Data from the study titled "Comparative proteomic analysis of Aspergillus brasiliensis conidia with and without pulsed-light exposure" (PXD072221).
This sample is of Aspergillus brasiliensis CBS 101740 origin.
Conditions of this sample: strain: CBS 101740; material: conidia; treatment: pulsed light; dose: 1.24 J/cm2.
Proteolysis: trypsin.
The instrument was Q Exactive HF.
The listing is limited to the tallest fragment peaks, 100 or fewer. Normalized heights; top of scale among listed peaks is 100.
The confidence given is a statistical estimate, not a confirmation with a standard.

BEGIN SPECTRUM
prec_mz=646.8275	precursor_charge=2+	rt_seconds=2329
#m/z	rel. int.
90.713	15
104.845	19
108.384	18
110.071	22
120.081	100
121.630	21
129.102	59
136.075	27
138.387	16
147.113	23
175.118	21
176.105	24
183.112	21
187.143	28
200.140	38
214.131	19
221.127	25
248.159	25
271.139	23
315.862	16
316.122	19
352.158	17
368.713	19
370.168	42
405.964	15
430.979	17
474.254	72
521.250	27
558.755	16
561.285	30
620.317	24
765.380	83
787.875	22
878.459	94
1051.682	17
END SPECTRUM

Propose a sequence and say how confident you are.
GSNGVIGFSPETK - 99%

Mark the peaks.
imm F	120.081
y8	878.459
y7	765.380
y4	474.254
y1-H2O	129.102
y5	561.285
y2	248.159
y1	147.113
internal NGV	271.139
b4	316.122

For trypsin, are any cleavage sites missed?
No missed sites.

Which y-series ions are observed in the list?
y1, y2, y4, y5, y7 and y8.